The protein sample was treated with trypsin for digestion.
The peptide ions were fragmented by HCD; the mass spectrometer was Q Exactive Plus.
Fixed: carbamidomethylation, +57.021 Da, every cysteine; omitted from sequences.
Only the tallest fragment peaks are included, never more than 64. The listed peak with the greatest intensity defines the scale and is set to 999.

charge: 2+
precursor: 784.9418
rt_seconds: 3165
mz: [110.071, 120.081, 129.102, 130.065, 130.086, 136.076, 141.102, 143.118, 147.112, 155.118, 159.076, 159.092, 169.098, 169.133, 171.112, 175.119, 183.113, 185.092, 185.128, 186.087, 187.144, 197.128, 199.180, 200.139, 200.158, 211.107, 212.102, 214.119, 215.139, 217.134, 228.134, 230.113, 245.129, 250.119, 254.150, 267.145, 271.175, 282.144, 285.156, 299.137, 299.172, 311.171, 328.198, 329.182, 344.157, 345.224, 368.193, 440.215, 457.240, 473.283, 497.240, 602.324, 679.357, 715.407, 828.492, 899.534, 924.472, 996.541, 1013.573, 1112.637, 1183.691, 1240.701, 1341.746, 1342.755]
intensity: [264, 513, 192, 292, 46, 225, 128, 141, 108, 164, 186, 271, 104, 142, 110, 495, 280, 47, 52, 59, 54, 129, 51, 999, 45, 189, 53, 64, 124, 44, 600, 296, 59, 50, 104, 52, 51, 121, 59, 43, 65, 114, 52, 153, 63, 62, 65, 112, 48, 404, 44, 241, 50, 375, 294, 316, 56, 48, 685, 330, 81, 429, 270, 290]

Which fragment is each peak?
175.119 y_1, 345.224 y_3, 473.283 y_5, 602.324 y_6, 715.407 y_7, 828.492 y_8, 899.534 y_9, 1013.573 y_10, 1112.637 y_11, 1240.701 y_13, 1341.746 y_14, 228.134 b_2, 329.182 b_3, 457.240 b_5, 271.175 y_2-17, 328.198 y_3-17, 996.541 y_10-17, 211.107 b_2-17, 311.171 b_3-18, 368.193 b_4-18, 440.215 b_5-17, 200.139 a_2, 143.118 int AV-28, 159.076 int TG, 171.112 int AV, 185.128 int AI, 186.087 int NA, 187.144 int LT-28, 197.128 int LT-18, 212.102 int TGA-18, 214.119 int VN, 215.139 int LT, 230.113 int TGA, 285.156 int AVN, 299.172 int NAI, 1342.755 y_14 iso1

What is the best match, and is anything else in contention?
NLTGAVNAIIEGAGLR
Estimated probability: 99%

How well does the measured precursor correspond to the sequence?
Expected m/z 784.9414; deviation +0.5 ppm.